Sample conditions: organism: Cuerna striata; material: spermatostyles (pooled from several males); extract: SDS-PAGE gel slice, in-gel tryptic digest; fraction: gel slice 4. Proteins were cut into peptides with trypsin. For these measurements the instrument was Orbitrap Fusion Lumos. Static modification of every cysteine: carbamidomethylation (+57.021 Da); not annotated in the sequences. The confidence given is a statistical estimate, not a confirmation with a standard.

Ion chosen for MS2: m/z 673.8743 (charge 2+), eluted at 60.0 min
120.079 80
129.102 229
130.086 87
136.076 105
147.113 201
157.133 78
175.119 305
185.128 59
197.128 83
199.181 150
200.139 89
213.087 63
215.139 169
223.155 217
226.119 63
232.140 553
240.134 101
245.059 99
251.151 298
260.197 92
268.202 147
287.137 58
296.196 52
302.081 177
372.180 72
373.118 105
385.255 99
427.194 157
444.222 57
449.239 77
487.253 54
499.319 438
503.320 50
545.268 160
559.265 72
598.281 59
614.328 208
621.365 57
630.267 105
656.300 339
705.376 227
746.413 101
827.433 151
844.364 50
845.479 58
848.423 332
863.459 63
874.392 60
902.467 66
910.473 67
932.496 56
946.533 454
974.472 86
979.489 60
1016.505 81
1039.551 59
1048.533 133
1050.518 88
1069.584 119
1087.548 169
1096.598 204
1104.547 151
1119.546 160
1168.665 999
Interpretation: HLGPQSIDPAAIK (prob. 90%)
Formula: C60H99N17O18
Theoretical neutral mass: 1345.7354 Da
Mass error: -1.0 ppm
Intensity explained: 25%
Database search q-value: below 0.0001
Order taken from the database: H1-L2, G3-D8, P9-A10
Fragment ions: {"147.11": "y1", "260.20": "y2", "499.32": "y5", "1096.60": "y11", "251.15": "b2", "848.42": "b8", "1016.51": "b10", "1087.55": "b11", "129.10": "y1-H2O", "130.09": "y1-NH3", "223.16": "a2", "240.13": "int(PAA)"}